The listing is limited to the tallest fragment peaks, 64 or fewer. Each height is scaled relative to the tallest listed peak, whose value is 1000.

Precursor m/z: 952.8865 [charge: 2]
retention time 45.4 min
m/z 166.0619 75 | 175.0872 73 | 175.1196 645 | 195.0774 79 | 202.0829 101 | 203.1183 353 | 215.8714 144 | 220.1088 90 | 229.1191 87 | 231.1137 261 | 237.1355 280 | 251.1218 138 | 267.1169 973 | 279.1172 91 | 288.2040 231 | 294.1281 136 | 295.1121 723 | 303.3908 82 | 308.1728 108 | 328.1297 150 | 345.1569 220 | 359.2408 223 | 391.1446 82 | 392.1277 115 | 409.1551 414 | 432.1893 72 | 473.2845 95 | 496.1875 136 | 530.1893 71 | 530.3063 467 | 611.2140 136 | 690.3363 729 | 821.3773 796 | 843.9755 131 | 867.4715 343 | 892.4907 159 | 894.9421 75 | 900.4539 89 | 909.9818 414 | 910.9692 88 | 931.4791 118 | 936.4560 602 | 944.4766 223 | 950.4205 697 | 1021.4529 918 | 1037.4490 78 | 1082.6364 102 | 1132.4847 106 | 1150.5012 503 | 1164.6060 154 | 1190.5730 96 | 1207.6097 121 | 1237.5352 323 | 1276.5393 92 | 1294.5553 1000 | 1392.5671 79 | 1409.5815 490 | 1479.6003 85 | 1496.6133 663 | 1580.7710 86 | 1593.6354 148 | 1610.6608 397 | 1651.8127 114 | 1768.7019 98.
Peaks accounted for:
175.1196 y1+
202.0829 int NS
231.1137 b2-CH4SO+
267.1169 a2+
288.2040 y2+
295.1121 b2+
345.1569 b3-CH4SO+
359.2408 y3+
391.1446 b3-H2O+
392.1277 b3-NH3+
409.1551 b3+
432.1893 b4-CH4SO+
473.2845 y4+
496.1875 b4+
530.3063 y5+
611.2140 b5+
690.3363 y6+
821.3773 y7+
950.4205 y8+
1021.4529 y9+
1132.4847 y10-H2O+
1150.5012 y10+
1237.5352 y11+
1276.5393 y12-H2O+
1294.5553 y12+
1392.5671 y13-NH3+
1409.5815 y13+
1479.6003 y14-NH3+
1496.6133 y14+
1593.6354 y15-NH3+
1610.6608 y15+
Rank 1: M[Oxidation]FNSDGSEAEMC[Carbamidomethyl]GNAIR (prob. 0.99)
PTMs: oxidation on M1 and carbamidomethylation on C12 | Share of listed intensity explained: 70% | Cleavages seen: 15 of 16 | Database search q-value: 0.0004 | Precursor neutral mass: 1903.758 Da | Residues the ladder does not order: M1-F2

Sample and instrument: Origin (species): Methanococcus maripaludis. Conditions of this sample: strain: JJ (DSM 2067); genome: CP026606; material: cells; medium: McSe medium. The peptides come from proteins digested with trypsin. Spectra were acquired by HCD fragmentation; the instrument was Q Exactive.